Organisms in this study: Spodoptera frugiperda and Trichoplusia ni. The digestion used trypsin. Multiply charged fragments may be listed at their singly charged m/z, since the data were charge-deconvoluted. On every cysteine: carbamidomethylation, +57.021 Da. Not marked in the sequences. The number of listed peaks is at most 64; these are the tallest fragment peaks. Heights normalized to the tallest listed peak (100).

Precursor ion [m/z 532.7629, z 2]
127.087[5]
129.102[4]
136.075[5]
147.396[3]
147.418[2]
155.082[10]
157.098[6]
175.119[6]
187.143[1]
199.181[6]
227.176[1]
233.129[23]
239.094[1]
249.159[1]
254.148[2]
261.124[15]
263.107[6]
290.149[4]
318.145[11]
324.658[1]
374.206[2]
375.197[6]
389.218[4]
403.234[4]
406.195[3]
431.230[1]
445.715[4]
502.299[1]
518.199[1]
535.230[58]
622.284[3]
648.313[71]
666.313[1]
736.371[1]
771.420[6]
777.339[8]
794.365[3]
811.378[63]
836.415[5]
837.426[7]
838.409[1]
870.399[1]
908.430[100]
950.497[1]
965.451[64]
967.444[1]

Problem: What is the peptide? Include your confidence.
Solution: VGPYICAER
Reliability: 99%
Competing matches: n/a

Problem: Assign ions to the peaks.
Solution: y1 = 175.119; y3 = 375.197; y4 = 535.230; y5 = 648.313; y5^2 = 324.658; y6 = 811.378; y6^2 = 406.195; y7 = 908.430; y8 = 965.451; b2 = 157.098; b3 = 254.148; y4-NH3 = 518.199; y7-H2O^2 = 445.715; a2 = 129.102; int GP-CO = 127.087; int GP = 155.082; int PY-CO = 233.129; int PY = 261.124; int GPY = 318.145; int PYI = 374.206; int GPYI = 431.230; immonium Y = 136.075